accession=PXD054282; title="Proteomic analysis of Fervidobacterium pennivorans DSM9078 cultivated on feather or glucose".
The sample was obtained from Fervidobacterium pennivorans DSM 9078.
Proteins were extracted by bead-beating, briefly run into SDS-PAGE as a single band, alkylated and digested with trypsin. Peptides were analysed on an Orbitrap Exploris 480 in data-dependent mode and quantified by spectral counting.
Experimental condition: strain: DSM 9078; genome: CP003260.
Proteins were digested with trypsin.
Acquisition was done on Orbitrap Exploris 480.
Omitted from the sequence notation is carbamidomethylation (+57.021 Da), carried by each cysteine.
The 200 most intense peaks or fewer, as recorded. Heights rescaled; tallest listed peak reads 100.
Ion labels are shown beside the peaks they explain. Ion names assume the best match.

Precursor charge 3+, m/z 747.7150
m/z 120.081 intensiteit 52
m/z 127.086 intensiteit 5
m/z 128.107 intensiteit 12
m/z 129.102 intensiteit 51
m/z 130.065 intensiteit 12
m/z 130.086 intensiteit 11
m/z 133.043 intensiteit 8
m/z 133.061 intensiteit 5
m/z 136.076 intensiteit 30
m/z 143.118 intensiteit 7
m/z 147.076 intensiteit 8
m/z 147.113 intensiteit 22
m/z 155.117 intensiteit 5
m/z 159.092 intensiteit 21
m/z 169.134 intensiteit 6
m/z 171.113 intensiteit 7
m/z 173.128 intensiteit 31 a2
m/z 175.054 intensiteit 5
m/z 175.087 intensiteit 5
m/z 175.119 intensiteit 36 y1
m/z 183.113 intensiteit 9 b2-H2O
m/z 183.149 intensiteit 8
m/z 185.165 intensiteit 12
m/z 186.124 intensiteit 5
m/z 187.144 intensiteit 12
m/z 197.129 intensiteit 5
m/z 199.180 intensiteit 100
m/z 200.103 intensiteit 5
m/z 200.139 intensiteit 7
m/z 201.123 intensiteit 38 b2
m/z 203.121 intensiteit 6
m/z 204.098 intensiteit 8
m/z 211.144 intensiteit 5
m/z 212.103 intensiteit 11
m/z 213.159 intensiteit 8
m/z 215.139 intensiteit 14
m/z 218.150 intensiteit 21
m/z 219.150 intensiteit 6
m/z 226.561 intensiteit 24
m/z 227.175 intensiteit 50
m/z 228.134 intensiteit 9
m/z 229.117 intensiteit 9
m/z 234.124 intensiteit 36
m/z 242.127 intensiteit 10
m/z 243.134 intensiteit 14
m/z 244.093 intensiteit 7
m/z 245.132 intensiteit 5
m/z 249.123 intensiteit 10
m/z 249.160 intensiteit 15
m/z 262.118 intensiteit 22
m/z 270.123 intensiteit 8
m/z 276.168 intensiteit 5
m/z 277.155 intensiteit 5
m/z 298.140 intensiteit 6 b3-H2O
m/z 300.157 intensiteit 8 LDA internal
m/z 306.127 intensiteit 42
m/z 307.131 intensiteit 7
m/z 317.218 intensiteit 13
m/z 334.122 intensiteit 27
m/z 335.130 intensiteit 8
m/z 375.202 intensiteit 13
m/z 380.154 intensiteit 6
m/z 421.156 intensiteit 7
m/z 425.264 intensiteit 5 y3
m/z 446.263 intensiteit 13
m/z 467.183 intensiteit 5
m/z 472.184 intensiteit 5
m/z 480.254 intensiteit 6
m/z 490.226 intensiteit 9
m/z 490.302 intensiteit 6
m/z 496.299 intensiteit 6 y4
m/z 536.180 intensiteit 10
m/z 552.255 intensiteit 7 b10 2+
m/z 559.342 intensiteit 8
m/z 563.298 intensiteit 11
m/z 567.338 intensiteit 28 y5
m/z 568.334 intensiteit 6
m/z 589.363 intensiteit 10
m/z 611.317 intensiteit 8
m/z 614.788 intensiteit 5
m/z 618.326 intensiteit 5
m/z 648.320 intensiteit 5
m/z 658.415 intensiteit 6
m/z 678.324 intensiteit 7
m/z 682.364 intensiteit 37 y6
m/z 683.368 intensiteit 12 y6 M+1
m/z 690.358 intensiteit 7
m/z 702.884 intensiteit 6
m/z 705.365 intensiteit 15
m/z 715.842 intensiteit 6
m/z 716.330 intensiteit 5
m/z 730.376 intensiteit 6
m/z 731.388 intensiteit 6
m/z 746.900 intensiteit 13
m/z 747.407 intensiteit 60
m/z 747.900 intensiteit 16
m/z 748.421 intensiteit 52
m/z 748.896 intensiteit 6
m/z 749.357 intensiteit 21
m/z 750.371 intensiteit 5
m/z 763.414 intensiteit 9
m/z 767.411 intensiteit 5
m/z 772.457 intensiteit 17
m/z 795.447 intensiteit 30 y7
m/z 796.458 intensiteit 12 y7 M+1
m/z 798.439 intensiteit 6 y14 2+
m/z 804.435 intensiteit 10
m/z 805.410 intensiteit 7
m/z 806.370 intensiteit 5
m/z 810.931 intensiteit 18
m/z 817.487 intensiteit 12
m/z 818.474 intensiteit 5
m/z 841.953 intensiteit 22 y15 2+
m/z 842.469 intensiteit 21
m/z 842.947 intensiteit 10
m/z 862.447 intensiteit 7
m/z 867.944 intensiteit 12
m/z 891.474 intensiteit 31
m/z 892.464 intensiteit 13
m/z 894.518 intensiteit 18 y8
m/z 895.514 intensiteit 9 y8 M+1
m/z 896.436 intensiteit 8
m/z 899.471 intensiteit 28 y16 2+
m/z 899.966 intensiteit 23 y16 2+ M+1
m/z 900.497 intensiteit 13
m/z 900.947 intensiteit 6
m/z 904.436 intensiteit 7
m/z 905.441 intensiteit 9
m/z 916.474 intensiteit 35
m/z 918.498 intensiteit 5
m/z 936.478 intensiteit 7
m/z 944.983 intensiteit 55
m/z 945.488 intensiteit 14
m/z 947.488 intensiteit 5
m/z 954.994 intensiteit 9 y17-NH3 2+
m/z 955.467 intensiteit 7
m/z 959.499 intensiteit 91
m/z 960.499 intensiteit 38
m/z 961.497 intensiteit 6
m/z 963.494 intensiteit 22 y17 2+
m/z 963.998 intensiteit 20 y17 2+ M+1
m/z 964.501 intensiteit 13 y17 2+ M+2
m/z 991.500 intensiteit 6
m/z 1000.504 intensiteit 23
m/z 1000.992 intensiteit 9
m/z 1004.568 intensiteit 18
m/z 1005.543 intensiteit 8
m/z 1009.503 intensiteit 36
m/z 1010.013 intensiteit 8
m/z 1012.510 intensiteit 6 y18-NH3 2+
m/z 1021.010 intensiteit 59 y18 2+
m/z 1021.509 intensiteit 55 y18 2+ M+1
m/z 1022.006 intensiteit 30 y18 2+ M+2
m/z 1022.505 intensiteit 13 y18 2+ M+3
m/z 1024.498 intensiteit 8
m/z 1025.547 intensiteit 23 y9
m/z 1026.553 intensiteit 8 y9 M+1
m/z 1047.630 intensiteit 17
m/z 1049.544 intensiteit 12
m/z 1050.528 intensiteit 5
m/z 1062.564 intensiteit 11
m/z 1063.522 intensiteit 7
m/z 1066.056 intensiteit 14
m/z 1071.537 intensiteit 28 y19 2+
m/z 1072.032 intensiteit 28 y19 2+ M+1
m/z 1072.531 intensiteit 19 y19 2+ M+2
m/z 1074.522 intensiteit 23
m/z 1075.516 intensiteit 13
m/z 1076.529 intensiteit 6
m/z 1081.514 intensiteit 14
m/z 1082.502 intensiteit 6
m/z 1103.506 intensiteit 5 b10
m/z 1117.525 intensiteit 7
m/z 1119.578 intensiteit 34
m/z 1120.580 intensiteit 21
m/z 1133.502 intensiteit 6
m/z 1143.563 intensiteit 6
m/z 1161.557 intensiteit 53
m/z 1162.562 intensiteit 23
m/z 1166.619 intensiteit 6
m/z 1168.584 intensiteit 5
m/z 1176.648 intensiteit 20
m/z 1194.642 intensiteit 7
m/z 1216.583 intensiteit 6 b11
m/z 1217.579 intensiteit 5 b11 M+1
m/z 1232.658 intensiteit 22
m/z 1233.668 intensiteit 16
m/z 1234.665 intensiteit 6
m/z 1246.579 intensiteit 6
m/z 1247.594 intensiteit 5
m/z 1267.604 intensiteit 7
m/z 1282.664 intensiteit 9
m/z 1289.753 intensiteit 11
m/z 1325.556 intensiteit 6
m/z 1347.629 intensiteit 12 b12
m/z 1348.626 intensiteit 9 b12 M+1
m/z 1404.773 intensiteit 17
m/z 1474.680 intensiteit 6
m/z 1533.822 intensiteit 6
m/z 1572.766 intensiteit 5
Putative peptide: VTDQDSAERTIMVLDAAIHR (99%)
Mods: none | Monoisotopic mass: 2240.1219 Da | Mass error: +0.6 ppm | Matched intensity: 25% | Bond coverage: 15 of 19 | Organism: Fervidobacterium pennivorans | Measured neutral mass: 2240.123 Da | Stretches of unproven order: A7-T10, I18-H19